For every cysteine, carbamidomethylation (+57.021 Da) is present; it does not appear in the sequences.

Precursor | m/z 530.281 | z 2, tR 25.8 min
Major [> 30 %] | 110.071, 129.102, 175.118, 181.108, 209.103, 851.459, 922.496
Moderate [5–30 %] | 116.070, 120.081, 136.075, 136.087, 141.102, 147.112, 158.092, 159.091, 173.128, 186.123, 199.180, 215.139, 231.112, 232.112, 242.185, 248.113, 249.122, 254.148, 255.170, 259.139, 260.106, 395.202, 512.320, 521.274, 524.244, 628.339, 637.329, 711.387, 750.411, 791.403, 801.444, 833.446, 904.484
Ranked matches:
#1 HATLLEYGR | 0.99
Share of listed intensity explained: 59%
Backbone bonds with an ion: 7 of 8
From protein: Coiled-coil domain-containing protein 93 (CCDC93, Q567U6)
Residues: 199-207
Protein's organism: Homo sapiens
Order taken from the database: Y7-G8
Identified fragments: {"H immonium": 110.071, "Y immonium": 136.075, "y1-NH3": 158.092, "y1": 175.118, "a2": 181.108, "b2": 209.103, "internal-TL": 215.139, "y3": 395.202, "p-H2O++": 521.274, "y4": 524.244, "y5": 637.329, "y6": 750.411, "y7-H2O": 833.446, "y7": 851.459, "y8-H2O": 904.484, "y8": 922.496}

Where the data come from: The sample comes from Homo sapiens. The experiment used HCD for fragmentation.